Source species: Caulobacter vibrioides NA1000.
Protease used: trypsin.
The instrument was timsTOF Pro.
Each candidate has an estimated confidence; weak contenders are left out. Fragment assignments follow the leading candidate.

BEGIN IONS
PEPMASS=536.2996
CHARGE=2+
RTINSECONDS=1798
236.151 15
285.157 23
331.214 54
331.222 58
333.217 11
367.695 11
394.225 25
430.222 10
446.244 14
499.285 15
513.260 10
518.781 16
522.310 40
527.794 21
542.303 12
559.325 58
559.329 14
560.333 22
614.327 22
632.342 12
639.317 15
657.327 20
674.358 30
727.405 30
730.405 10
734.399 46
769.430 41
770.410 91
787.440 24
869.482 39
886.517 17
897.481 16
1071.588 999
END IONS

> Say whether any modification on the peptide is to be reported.
The answer is no.

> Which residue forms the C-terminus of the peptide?
Arginine, symbol R.

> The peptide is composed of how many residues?
Its length is 9 residues.

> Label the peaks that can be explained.
y2 +RR 331.222, y3 +D 446.244, y4 +L 559.329, y5 +D 674.358, y6 +L 787.440, y6^2+ 394.225, y7 +V 886.517, b3 +GQV 285.157, b5 +LD 513.260, b8 +LDR 897.481, y4-17 542.303, y5-17 657.327, y6-18 769.430, y6-17 770.410, y7-17 869.482, precursor-17^2+ 527.794, precursor 1071.588

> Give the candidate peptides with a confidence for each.
GQVLDLDRR - 99%

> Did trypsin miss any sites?
The chain stayed uncut after R8, which makes 1.

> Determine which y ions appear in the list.
y2, y3, y4, y5, y6 and y7.

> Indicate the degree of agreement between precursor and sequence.
Expected m/z 536.2989; deviation +1.3 ppm.